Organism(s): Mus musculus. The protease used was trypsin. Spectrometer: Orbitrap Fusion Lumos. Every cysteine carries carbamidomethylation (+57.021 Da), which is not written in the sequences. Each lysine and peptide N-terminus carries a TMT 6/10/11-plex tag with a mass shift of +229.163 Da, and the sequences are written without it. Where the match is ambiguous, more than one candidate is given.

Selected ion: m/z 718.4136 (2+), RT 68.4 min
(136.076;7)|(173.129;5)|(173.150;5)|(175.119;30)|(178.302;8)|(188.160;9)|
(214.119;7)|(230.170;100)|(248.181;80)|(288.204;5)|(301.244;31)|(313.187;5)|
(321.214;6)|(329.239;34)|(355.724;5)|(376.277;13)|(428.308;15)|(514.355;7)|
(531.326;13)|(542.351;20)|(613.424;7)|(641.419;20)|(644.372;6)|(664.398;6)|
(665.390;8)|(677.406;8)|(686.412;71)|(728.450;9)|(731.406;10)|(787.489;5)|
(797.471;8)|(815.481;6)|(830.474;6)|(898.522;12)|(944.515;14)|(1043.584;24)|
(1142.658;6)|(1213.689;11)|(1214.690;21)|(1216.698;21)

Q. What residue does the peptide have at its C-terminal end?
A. Arginine, written R.

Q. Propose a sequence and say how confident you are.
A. VVNVSSM[+15.9949]VSLR
Estimated confidence: 99%

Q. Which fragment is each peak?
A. 175.12 y1, 288.20 y2, 329.24 b1, 428.31 b2, 542.35 b3, 641.42 b4, 728.45 b5, 815.48 b6, 644.37 y6-CH4SO, 731.41 y7-CH4SO, 830.47 y8-CH4SO, 797.47 b6-H2O, 898.52 b7-CH4SO, 944.52 b7-H2O, 1043.58 b8-H2O, 301.24 a1, 514.36 a3, 613.42 a4, 787.49 a6, 686.41 p-CH4SO^2, 313.19 internal VNV, 230.17 cleaved tag